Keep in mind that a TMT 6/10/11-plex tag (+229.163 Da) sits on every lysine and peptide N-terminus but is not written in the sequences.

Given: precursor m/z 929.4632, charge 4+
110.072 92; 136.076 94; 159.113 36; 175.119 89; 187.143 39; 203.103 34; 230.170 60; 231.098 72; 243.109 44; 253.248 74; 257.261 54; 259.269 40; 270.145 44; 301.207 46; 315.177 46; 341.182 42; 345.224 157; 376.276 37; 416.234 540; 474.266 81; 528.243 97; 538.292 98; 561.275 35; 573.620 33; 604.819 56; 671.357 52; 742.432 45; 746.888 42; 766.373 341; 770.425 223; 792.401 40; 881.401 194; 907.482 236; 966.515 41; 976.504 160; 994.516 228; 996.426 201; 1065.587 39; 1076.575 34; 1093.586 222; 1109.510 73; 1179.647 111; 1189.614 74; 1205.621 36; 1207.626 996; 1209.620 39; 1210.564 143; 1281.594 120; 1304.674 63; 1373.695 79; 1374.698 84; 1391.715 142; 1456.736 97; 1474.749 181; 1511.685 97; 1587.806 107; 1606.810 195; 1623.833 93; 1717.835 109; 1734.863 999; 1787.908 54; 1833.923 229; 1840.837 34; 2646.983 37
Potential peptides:
- AN[Deamidated]GPTVHSVNPSTNQVIASVTEATLDDYEEGLR: 0.99
PTMs: deamidation on N2 | Monoisotopic mass: 3713.8223 Da | Intensity explained: 85% | Backbone bonds with an ion: 24 of 32 | Measured neutral mass: 3713.824 Da | Residues whose order the peaks leave open: G3-T5, I17-V20, T21-E22, Y28-E29, G31-L32
Fragment annotation: y1 175.12 | y3 345.22 | y4 474.27 | y6 766.37 | y7 881.40 | y8 996.43 | y9 1109.51 | y10 1210.56 | y11 1281.59 | y13 1511.69 | b1 301.21 | b2 416.23 | b5 671.36 | b6 770.43 | b7 907.48 | b8 994.52 | b9 1093.59 | b10 1207.63 | b11 1304.67 | b12 1391.72 | b13^2+ 746.89 | b14 1606.81 | b15 1734.86 | b16 1833.92 | b8-H2O 976.50 | b9-H2O^2+ 538.29 | b10-H2O 1189.61 | b12-H2O 1373.70 | b13-H2O 1474.75 | b15-NH3 1717.84 | a6 742.43 | a8 966.52 | a9 1065.59 | internal-TE-CO 203.10 | internal-TE 231.10 | internal-NQ 243.11 | internal-PSTNQ 528.24 | immonium H 110.07 | immonium Y 136.08 | intact tag 230.17 | b12-H2O isotope 1374.70

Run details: Species sampled: Lathyrus oleraceus subsp. oleraceus. Conditions of this sample: material: seed protein isolate. enzyme=trypsin. Note that the instrument was Q Exactive.